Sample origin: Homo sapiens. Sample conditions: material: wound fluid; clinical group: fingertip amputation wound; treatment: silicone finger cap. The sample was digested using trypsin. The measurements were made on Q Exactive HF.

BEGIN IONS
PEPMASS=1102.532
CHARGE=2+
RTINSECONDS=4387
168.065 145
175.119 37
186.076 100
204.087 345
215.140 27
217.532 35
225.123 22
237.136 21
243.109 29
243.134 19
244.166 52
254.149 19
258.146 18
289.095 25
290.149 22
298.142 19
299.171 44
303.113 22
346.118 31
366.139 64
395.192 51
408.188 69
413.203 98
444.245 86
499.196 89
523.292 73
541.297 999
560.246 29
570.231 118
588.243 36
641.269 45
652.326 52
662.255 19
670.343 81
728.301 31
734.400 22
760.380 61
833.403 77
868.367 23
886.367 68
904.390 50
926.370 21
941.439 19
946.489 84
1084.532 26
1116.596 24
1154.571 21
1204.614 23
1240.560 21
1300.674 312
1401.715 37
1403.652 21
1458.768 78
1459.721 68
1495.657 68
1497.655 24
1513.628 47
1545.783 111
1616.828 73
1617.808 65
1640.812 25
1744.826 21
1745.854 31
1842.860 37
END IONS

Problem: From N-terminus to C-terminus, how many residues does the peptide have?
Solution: Its length is 22 residues.

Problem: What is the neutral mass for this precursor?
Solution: Computed: 2203.049 Da. Method: (m/z − 1.00728) × 2.

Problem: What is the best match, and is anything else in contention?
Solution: ELGC[Carbamidomethyl]GAASGTPSGILYEPPAEK
Confidence in the match: 99%

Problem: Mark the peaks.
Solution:
444.245: y4
541.297: y5
670.343: y6
833.403: y7
946.489: y8
1116.596: y10
1300.674: y12
1401.715: y13
1458.768: y14
1545.783: y15
1616.828: y16
243.134: b2
588.243: b6
904.390: b10
258.146: y2-H2O
523.292: y5-H2O
652.326: y6-H2O
225.123: b2-H2O
499.196: b5-H2O
570.231: b6-H2O
641.269: b7-H2O
728.301: b8-H2O
886.367: b10-H2O
1240.560: b14-H2O
215.140: a2
560.246: a6
289.095: internal-C[Carbamidomethyl]GA
298.142: internal-PAE
346.118: internal-GC[Carbamidomethyl]GA
395.192: internal-EPPA